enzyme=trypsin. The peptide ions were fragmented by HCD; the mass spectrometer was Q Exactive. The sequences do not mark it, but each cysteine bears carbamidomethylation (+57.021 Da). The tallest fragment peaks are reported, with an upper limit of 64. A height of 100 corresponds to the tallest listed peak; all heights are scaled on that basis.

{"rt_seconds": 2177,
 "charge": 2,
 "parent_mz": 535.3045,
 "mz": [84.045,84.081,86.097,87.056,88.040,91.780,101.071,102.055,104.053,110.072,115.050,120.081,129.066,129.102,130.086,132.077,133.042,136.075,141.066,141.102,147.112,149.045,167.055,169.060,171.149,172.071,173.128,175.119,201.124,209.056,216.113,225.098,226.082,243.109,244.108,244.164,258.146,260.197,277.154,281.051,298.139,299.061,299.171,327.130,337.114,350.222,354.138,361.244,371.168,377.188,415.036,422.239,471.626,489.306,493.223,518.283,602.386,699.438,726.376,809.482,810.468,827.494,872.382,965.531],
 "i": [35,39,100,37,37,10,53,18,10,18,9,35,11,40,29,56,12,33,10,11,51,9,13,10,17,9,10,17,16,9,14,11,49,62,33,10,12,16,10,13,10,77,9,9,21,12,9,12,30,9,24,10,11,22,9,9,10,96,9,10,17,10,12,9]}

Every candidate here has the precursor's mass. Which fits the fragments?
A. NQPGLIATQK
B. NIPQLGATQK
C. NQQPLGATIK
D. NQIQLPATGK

The peptide is NQQPLGATIK (C). Looking at matched b and y ions, we get 3 for A, 1 for B, 10 for C and 3 for D.

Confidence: 99%
Labelled peaks:
immonium Q-NH3 84.045
immonium K-NH3 84.081
immonium L/I 86.097
a1 87.056
immonium Q 101.071
internal GA 129.066
y1-H2O 129.102
y1-NH3 130.086
y1 147.112
b2-H2O 225.098
b2-NH3 226.082
b2 243.109
y2 260.197
y7²⁺ 350.222
b3-NH3 354.138
y3 361.244
b3 371.168
y5 489.306
y6 602.386
y7 699.438
y8-H2O 809.482
y8-NH3 810.468
y8 827.494